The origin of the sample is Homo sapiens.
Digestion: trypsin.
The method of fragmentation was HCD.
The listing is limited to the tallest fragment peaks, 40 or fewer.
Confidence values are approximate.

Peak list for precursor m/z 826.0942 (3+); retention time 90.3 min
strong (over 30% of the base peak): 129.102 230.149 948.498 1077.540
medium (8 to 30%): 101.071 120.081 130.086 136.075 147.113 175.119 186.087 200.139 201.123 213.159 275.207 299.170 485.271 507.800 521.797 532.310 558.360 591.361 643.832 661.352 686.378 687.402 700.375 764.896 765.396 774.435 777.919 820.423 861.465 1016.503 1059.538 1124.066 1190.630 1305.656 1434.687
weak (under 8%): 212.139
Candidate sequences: {"TKSKLEQQVEDLESSLEQEKK": "99%"}
Modified residues: none; Calculated monoisotopic mass: 2475.2704 Da; Mass error: -3.9 ppm; Share of listed intensity explained: 79%; Bond coverage: 15 of 20; Protein match: Myosin-3 (MYH3, P11055); Species: Homo sapiens; Neutral mass: 2475.261 Da; Stretches of unproven order: T1-K2, S3-K4, Q7-V9, Q18-E19
Annotation: immonium Q 101.071 | y1-H2O 129.102 | y1-NH3 130.086 | y1 147.113 | internal SL 201.123 | b2-H2O 212.139 | b2 230.149 | y2 275.207 | b3-H2O 299.170 | b9 2+ 521.797 | y4 532.310 | b5 558.360 | b11 2+ 643.832 | y5 661.352 | b6 687.402 | b12 2+ 700.375 | b13 2+ 764.896 | b13 2+ M+1 765.396 | y6 774.435 | precursor-NH3 3+ 820.423 | y7 861.465 | y8 948.498 | y17 2+ 1016.503 | y9-H2O 1059.538 | y9 1077.540 | y19 2+ 1124.066 | y10 1190.630 | y11 1305.656 | y12 1434.687